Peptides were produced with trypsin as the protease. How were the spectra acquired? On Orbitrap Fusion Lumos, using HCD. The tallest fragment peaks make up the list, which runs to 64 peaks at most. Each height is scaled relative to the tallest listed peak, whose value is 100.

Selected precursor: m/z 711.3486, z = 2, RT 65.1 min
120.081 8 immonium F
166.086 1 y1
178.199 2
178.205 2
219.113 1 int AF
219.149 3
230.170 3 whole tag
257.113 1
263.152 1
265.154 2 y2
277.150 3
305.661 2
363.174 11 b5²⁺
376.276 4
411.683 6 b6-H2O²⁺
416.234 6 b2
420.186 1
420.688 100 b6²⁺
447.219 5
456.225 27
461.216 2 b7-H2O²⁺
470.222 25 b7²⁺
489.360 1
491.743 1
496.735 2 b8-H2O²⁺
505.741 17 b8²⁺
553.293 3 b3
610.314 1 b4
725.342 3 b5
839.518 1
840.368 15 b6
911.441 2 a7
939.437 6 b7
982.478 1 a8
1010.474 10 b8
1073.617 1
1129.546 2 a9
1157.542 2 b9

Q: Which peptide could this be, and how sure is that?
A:
1. (tmt)-ADHGDDVAFVF | confident, 99%

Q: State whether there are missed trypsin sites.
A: There are none.